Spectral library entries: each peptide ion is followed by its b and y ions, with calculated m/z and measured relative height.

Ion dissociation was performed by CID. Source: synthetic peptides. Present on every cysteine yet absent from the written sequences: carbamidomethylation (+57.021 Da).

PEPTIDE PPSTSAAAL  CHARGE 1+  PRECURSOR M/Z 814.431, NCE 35
274.1761	1	y3
282.1448	9	b3
345.2133	1	y4
383.1925	21	b4
470.2245	12	b5
533.2930	2	y6
541.2617	23	b6
612.2988	64	b7
620.3250	2	y7
683.3359	83	b8
717.3777	100	y8

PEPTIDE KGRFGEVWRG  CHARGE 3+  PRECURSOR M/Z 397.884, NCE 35
171.6160	1	b3^2
186.1237	1	b2
209.6135	1	y3^2
232.1404	3	y2
245.1503	1	b4^2
259.1477	6	y4^2
323.6690	1	y5^2
338.1823	2	b6^2
342.2248	1	b3
352.1797	1	y6^2
387.7165	2	b7^2
418.2197	39	y3
425.7140	1	y7^2
480.7561	1	b8^2
489.2932	1	b4
503.7645	7	y8^2
517.2881	21	y4
532.2752	100	y9^2
546.3147	12	b5
558.8067	1	b9^2
646.3307	4	y5
675.3573	1	b6
703.3522	1	y6
774.4257	1	b7
850.4206	1	y7
960.5050	1	b8

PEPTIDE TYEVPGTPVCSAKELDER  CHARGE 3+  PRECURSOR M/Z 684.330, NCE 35
210.0979	1	y3^2
265.1183	6	b2
304.1616	2	y2
331.1612	1	y5^2
394.1609	10	b3
395.2087	2	y6^2
419.1885	1	y3
474.2433	1	y8^2
493.2293	14	b4
532.2725	1	y4
554.2586	1	y9^2
590.2820	1	b5
603.7928	1	y10^2
647.3035	1	b6
652.3192	3	y11^2
661.3151	1	y5
702.8430	1	y12^2
731.3538	3	y13^2
748.3512	1	b7
760.3585	1	b14^2
779.8801	100	y14^2
816.9005	1	b15^2
829.4143	13	y15^2
845.4039	1	b8
860.4472	1	y7
874.4140	4	b16^2
893.9356	33	y16^2
938.9353	1	b17^2
944.4724	1	b9
947.4792	1	y8
975.4673	1	y17^2
1104.5031	1	b10
1107.5099	1	y9
1191.5350	1	b11
1303.6311	1	y11
1632.7938	1	b15